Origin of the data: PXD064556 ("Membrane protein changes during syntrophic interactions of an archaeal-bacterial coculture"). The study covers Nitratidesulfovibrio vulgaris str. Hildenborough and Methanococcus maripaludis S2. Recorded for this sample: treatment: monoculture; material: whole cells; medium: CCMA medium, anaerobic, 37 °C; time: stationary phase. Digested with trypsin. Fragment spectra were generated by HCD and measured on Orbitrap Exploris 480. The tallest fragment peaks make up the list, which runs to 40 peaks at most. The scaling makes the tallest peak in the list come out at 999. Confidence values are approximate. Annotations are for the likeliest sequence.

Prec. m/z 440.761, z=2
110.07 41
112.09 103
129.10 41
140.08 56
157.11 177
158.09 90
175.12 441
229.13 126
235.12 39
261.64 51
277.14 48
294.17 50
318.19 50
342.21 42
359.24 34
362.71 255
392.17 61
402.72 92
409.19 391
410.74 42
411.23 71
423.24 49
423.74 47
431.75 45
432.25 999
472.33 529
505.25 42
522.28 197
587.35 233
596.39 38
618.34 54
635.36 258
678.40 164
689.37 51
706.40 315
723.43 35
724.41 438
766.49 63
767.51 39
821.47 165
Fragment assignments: 175.12 = y1, 359.24 = y3, 472.33 = y4, 587.35 = y5, 724.41 = y6, 362.71 = y6^2, 294.17 = b2, 409.19 = b3, 522.28 = b4, 261.64 = b4^2, 635.36 = b5, 318.19 = b5^2, 706.40 = b6, 157.11 = y1-18, 158.09 = y1-17, 229.13 = y2-17, 342.21 = y3-17, 277.14 = b2-17, 392.17 = b3-17, 505.25 = b4-17, 618.34 = b5-17, 689.37 = b6-17, 678.40 = a6, 431.75 = p-18^2, 432.25 = p-17^2, 110.07 = Imm-H, 112.09 = Imm-R-17
Match: RHDLLAR
Estimated confidence: very high, 99%
Alternatives: none in contention
PTMs: none
Calculated monoisotopic mass: 879.5039 Da
Explained intensity: 87%
From protein: Aspartate aminotransferase (aspC, Q6M080)
Position in protein: 270-276
Organism: Methanococcus maripaludis
Neutral mass: 879.507 Da
Stretches of unproven order: none